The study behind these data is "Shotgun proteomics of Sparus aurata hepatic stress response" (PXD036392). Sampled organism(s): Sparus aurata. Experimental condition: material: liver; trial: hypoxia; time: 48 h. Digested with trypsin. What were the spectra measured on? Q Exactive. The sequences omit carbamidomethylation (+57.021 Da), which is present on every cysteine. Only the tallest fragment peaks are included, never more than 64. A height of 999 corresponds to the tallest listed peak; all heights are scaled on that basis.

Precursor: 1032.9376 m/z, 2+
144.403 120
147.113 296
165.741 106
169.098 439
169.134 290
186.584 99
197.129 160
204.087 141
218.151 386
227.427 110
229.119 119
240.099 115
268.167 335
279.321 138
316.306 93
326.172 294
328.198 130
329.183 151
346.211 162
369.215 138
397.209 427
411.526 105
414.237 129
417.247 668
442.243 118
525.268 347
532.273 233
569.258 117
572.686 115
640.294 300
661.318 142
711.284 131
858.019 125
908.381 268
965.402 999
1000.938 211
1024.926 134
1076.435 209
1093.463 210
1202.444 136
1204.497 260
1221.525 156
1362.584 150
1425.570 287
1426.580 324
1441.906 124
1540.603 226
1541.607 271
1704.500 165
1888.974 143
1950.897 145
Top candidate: APVEQDGM[+15.9949]QQGSCEDAQAK (high, 99%)
Modifications: oxidation on M8; Elemental formula: C80H129N25O35S2; Matched intensity: 76%; From protein: Fetuin B (LOC115591718, A0A671VS13); Location: 104-122; Taxon: Sparus aurata; Peptide ends: one end was not made by the enzyme; Residues whose order the peaks leave open: A1-P2, G7-M8, S12-C13
Peak assignments: [(147.113, "y1"), (169.098, "b2"), (169.134, "internal-PV-CO"), (197.129, "internal-PV"), (218.151, "y2"), (229.119, "internal-VE"), (268.167, "b3"), (326.172, "internal-PVE"), (328.198, "y3-H2O"), (329.183, "y3-NH3"), (346.211, "y3"), (369.215, "a4"), (397.209, "b4"), (417.247, "y4"), (525.268, "b5"), (532.273, "y5"), (569.258, "internal-PVEQD"), (640.294, "b6"), (661.318, "y6"), (908.381, "y8"), (965.402, "y9"), (1000.938, "parent-CH4SO 2+"), (1076.435, "y10-NH3"), (1093.463, "y10"), (1204.497, "y11-NH3"), (1221.525, "y11"), (1425.570, "y13"), (1426.580, "y13 13C"), (1540.603, "y14"), (1541.607, "y14 13C")]